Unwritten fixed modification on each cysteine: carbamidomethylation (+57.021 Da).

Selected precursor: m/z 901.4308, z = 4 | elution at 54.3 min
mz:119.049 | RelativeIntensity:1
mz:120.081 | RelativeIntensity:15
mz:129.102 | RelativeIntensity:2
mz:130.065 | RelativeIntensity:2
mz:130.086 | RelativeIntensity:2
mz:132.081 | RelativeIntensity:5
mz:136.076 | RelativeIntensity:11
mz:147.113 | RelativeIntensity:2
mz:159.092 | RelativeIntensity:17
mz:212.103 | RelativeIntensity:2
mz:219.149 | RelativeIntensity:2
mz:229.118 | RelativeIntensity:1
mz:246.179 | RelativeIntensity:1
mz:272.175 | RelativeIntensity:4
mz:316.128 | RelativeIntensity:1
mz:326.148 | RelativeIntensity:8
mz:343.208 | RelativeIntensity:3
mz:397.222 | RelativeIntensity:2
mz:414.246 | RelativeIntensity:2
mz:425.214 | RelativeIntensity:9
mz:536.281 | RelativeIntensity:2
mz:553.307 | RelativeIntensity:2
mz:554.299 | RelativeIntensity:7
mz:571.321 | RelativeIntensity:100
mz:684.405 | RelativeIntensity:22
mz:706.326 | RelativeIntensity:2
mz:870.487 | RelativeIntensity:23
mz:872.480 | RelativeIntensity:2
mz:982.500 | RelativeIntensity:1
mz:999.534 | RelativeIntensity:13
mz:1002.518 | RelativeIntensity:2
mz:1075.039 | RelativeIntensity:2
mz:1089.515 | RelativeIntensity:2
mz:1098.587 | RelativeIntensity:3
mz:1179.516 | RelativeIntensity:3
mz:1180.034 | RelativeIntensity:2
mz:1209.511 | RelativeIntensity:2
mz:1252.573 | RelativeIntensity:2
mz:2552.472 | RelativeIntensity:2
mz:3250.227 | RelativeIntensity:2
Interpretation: MSMKEVDEQMLNVQNKN[+0.9840]SSYFVEWIPNNVK (very low) / MSMKEVDEQMLNVQN[+0.9840]KNSSYFVEWIPNNVK (very low) / MSMKEVDEQMLN[+0.9840]VQNKNSSYFVEWIPNNVK (very low) / MSMKEVDEQMLNVQNKNSSYFVEWIPNNVK selected as M+1 (very low)
Precursor neutral mass: 3601.694 Da
Matched peaks, taking the likeliest candidate: immonium F 120.081 | y(1)-H2O 129.102 | y(1)-NH3 130.086 | immonium Y 136.076 | y(1) 147.113 | immonium W 159.092 | PN internal 212.103 | EV internal 229.118 | y(2) 246.179 | EW internal 316.128 | PNN internal 326.148 | WIP internal 397.222 | PNNV internal 425.214 | y(5)-NH3 554.299 | y(5) 571.321 | y(6) 684.405 | b(6) 706.326 | y(7) 870.487 | y(8)-NH3 982.500 | y(8) 999.534 | y(18)-H2O 2+ 1075.039 | y(9) 1098.587 | b(20) 2+ 1179.516 | b(10) 1209.511

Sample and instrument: Derived from Homo sapiens. Digestion: trypsin. Peptide fragmentation: HCD.